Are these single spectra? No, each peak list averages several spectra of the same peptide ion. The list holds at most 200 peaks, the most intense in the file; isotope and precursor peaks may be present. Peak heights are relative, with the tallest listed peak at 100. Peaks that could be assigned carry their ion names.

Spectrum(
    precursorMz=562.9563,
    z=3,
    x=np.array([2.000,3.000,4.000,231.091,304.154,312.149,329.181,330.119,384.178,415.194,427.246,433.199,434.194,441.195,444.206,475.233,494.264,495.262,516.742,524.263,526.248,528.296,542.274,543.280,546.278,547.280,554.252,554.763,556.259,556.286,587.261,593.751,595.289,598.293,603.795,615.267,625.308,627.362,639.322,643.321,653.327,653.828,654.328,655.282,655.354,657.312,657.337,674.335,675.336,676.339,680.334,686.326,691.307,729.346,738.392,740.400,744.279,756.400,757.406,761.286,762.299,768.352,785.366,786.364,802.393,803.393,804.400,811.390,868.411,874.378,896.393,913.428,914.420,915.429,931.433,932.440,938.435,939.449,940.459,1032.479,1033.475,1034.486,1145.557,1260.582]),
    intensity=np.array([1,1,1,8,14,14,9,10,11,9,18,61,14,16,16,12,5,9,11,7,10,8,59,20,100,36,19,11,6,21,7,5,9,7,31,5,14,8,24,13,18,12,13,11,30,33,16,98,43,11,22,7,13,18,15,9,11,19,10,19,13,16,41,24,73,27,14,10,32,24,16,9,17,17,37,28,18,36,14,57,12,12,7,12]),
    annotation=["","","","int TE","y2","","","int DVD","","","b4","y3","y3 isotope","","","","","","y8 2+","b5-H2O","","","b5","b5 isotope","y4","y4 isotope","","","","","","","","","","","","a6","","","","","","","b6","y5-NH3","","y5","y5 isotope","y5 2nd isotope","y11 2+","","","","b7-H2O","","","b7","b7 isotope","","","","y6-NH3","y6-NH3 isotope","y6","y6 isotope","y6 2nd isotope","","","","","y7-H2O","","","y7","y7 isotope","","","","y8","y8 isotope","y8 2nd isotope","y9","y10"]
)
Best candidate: VIDVDLTEQQLEER [secure]
Theoretical neutral mass: 1685.8472 Da
Backbone bonds with an ion: 10 of 13
Order not shown by the fragments: V1-D3, E13-R14

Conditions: The specimen is from Zea mays. The technique used to fragment the peptides was CID.